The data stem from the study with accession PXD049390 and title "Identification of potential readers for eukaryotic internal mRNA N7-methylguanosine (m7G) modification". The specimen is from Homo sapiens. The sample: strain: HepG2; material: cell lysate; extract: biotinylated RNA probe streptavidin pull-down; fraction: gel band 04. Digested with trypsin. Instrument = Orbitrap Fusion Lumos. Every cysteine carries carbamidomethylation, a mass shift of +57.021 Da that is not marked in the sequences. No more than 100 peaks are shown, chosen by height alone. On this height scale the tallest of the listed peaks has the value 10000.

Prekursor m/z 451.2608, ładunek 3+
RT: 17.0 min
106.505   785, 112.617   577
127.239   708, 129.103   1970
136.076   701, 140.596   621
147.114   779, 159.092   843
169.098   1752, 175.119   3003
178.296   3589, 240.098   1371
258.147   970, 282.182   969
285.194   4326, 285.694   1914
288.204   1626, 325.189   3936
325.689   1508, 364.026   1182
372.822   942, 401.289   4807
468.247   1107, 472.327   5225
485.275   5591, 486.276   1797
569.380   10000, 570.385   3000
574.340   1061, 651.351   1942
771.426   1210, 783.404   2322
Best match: KLQDPSNPAIIR (confidence 0.99)
Chemical formula: C59H102N18O18; Calculated monoisotopic mass: 1350.7619 Da; Precursor mass error: -1.0 ppm; Precursor neutral mass: 1350.761 Da; Residues the ladder does not order: K1-D4, P5-N7
Peak annotations:
- 569.380: y5
- 485.275: b4
- 472.327: y4
- 401.289: y3
- 285.194: y5^2+
- 175.119: y1
- 570.385: y5 isotope
- 783.404: b7
- 651.351: b6-18
- 285.694: y5^2+ isotope
- 486.276: b4 isotope
- 169.098: internal-PA
- 288.204: y2
- 468.247: b4-17
- 282.182: internal-PAI